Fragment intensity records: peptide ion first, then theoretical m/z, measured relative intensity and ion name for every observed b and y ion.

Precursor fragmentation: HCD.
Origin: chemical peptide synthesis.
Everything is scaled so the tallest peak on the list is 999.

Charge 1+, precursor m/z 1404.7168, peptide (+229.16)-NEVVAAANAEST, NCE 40
473.256=999 (b2)
572.324=589 (b3)
671.393=350 (b4)
344.213=260 (b1)
742.430=210 (b5)
813.467=70 (b6)
884.504=20 (b7)
998.547=10 (b8)

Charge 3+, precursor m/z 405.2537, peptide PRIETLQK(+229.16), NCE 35
376.276=999 (y1)
504.334=739 (y2)
496.288=519 (b4)
597.336=490 (b5)
254.161=360 (b2)
248.648=90 (b4 2+)
367.245=70 (b3)
710.420=60 (b6)
299.171=50 (b5 2+)
617.418=30 (y3)
184.126=10 (b3 2+)

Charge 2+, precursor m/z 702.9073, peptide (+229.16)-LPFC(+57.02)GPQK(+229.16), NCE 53
343.254=999 (b1)
376.276=869 (y1)
658.409=250 (y4)
601.387=240 (y3)
504.334=190 (y2)
440.307=110 (b2)
818.439=70 (y5)
587.375=50 (b3)
965.508=30 (y6)
747.406=20 (b4)
1062.560=20 (y7)

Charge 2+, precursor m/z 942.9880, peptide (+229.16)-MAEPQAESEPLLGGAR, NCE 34
561.290=999 (b3)
1324.686=689 (y13)
361.211=420 (b1)
432.248=400 (b2)
683.420=400 (y7)
899.495=200 (y9)
175.119=160 (y1)
1202.556=150 (b9)
1524.765=150 (y15)
986.481=130 (b7)
1525.777=130 (b12)
1099.574=100 (y11)
1453.728=100 (y14)
360.199=90 (y4)
786.402=90 (b5)
857.439=90 (b6)
1028.537=70 (y10)
1073.513=60 (b8)